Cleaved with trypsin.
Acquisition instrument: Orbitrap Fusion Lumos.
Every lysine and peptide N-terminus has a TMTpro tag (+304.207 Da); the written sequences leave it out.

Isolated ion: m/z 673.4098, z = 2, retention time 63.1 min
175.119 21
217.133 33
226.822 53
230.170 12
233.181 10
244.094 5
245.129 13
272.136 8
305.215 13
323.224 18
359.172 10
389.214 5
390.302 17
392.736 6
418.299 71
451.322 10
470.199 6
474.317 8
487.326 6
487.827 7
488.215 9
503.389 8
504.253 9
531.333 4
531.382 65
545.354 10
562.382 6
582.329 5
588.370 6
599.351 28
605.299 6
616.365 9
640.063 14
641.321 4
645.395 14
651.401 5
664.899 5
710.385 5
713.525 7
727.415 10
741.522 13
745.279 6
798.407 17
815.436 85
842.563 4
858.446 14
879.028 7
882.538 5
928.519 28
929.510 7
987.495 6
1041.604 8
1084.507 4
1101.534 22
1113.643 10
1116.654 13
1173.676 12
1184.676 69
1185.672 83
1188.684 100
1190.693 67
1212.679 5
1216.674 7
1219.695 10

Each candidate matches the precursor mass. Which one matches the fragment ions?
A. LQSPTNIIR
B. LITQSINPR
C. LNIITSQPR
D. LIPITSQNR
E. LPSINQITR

The answer is D. Compare the matched b and y ions: 3 for A, 5 for B, 3 for C, 9 for D and 3 for E.

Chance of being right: 98%
Ion assignments: 175.119 [y1] | 272.136 [y2-NH3] | 305.215 [cleaved tag] | 390.302 [a1] | 418.299 [b1] | 503.389 [a2] | 504.253 [y4] | 531.382 [b2] | 605.299 [y5] | 641.321 [internal PITSQN] | 664.899 [precursor-NH3 2+] | 713.525 [a4] | 741.522 [b4] | 798.407 [y7-NH3] | 815.436 [y7] | 842.563 [b5] | 928.519 [y8]